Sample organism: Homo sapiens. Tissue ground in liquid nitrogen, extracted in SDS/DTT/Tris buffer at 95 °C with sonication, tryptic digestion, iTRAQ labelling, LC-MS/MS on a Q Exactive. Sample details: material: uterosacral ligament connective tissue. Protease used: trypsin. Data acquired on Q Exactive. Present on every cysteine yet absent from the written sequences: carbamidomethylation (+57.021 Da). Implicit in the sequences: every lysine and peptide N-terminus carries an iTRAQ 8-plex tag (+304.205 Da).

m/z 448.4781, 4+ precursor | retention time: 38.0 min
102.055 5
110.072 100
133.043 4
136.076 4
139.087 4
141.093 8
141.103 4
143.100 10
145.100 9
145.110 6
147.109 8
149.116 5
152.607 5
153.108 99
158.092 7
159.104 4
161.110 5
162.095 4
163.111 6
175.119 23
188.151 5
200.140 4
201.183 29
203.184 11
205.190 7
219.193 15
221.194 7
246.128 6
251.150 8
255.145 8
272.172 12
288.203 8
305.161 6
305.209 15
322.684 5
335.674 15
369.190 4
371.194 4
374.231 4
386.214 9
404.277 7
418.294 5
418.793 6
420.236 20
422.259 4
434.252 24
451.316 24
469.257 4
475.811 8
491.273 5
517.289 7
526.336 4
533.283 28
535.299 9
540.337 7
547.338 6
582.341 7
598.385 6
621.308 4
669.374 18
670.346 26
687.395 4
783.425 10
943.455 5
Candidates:
  DSNNLCLHFNPR: very high
PTMs: only the fixed ones
Elemental formula: C69[13C]7H119N24[15N]O23S
Precursor error: -0.2 ppm
Intensity explained: 37%
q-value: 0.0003
Taxon: Homo sapiens
Residues whose order the peaks leave open: S2-N3, N4-L5
What each peak is: 175.119 [y1 +R], 272.172 [y2 +P], 386.214 [y3 +N], 533.283 [y4 +F], 670.346 [y5 +H], 335.674 [y5 2+], 783.425 [y6 +L], 943.455 [y7 +C], 420.236 [b1 +D], 621.308 [b3 +SN], 158.092 [y1-NH3], 255.145 [y2-NH3], 369.190 [y3-NH3], 110.072 [imm(H)], 133.043 [imm(C(cam))]